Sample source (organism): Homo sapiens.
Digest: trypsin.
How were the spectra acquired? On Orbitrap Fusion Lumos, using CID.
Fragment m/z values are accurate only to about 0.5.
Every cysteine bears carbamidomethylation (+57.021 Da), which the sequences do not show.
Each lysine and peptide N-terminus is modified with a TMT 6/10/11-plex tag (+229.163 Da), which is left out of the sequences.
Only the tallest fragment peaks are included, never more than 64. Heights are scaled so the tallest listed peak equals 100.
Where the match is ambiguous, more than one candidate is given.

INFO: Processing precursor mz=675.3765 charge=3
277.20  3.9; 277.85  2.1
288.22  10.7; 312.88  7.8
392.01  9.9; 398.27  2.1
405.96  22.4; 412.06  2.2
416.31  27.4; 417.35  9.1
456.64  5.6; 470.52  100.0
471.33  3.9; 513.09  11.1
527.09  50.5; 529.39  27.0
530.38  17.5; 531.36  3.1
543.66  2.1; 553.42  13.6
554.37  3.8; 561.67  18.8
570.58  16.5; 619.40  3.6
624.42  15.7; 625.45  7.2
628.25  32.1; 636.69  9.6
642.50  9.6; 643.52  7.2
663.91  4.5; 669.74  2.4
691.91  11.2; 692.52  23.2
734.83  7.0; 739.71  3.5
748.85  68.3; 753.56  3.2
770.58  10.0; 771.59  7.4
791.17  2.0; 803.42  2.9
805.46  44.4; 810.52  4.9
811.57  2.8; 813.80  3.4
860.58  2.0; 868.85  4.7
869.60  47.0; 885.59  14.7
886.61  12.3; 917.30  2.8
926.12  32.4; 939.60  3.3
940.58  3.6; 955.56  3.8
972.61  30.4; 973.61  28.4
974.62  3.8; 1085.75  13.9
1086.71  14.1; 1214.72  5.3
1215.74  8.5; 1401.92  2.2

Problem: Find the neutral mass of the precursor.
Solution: In daltons, 2023.108, from (m/z − 1.00728) × 3.

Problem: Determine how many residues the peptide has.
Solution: Length: 15 residues.

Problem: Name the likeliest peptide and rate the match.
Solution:
1. SVHAWEISDQLLQIR, probability 99%

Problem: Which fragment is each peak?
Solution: y2 at 288.22; y4 at 529.39; y5 at 642.50; y6 at 770.58; y7 at 885.59; y8 at 972.61; y9 at 1085.75; y9²⁺ at 543.66; y10 at 1214.72; b3 at 553.42; b3²⁺ at 277.20; b4 at 624.42; b5 at 810.52; b5²⁺ at 405.96; b6 at 939.60; b6²⁺ at 470.52; b7²⁺ at 527.09; b8²⁺ at 570.58; b9²⁺ at 628.25; b11²⁺ at 748.85; y6-NH3 at 753.56; y8-NH3 at 955.56; y3 or b2 at 416.31; b10²⁺ or y11-H2O²⁺ at 691.91; b3+i at 554.37; b5+i at 811.57